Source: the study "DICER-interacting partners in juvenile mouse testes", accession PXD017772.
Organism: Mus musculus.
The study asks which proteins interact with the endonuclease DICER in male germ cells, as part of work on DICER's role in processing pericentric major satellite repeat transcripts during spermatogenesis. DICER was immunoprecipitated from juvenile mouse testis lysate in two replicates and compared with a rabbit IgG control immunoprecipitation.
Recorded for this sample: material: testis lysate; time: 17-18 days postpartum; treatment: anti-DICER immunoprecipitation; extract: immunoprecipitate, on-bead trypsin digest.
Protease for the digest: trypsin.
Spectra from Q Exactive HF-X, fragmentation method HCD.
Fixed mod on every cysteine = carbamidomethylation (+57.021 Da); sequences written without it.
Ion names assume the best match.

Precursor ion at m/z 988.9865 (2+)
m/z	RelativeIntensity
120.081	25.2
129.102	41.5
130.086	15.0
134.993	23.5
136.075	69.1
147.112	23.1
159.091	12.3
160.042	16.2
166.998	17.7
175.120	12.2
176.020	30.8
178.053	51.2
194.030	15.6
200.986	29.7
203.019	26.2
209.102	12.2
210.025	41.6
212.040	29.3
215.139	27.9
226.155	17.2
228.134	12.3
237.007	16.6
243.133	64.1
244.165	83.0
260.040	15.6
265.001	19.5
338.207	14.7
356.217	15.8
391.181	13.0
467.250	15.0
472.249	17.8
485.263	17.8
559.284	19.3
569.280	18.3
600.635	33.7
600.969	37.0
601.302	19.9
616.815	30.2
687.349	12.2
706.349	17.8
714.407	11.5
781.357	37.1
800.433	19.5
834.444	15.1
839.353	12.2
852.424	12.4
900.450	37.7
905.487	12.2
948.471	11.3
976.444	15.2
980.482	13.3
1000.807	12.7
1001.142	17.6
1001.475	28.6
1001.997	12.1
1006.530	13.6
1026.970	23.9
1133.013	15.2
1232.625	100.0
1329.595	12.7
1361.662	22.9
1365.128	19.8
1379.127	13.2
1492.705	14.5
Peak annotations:
y1 +R: 175.120
y4 +PAE: 472.249
y5 +S: 559.284
y6 +F: 706.349
y7 +K: 834.444
y8 +A: 905.487
y9 +T: 1006.530
y11 +PE: 1232.625
y11++: 616.815
y12 +E: 1361.662
y13 +M: 1492.705
b2 +EL: 243.133
b3 +L: 356.217
b4 +E: 485.263
b3-H2O: 338.207
b4-H2O: 467.250
a2: 215.139
imm F: 120.081
Putative IDs: {"ELLEMEPETAKFSPAER": "almost certain"}
PTMs: none; Formula: C86H137N21O30S; Calculated monoisotopic mass: 1975.9561 Da; Mass error: +1.2 ppm; Intensity explained: 30%; Cleavages seen: 12 of 16; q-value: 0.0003; Protein's organism: Mus musculus; Measured neutral mass: 1975.958 Da; Residues the ladder does not order: E1-L2, P7-E8, P14-E16